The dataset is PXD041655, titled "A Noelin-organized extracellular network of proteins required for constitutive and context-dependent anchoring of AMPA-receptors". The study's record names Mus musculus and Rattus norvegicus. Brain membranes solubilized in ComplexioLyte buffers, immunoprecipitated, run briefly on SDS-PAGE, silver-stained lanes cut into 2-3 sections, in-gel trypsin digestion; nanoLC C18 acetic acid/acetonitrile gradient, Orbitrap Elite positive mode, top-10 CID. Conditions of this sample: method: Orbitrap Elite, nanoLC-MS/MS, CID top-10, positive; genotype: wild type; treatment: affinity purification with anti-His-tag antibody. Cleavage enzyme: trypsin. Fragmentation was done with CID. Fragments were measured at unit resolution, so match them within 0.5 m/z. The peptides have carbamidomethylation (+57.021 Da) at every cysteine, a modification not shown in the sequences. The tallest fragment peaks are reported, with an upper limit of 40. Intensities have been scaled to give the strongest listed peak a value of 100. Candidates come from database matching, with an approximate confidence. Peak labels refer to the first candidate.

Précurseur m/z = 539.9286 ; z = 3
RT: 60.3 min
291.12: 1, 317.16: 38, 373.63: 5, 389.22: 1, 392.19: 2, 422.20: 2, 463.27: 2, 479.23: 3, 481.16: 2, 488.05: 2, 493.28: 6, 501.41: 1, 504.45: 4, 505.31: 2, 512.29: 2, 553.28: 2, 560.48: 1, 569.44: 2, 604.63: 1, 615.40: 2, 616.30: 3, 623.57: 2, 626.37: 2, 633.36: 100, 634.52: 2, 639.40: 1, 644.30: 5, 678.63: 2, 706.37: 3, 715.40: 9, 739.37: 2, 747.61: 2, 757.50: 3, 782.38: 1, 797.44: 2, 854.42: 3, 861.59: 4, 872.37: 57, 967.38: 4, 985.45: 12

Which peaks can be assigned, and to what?
317.16 [y5 2+], 373.63 [y6 2+], 493.28 [b8 2+], 633.36 [y5], 634.52 [y5 M+1], 644.30 [b5], 706.37 [y11-H2O 2+], 715.40 [y11 2+], 854.42 [b7-H2O], 861.59 [y7], 872.37 [b7], 967.38 [b8-H2O], 985.45 [b8]

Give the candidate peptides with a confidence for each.
STYEYIDIPFQNK [0.99]

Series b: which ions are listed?
b5, b7 and b8.

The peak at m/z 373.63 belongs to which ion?
For m/z 373.63, the assignment is y6 2+: the last 6 residues (IPFQNK), charge 2+.

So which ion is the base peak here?
m/z 633.36 = y5; the last 5 residues (PFQNK), charge 1+.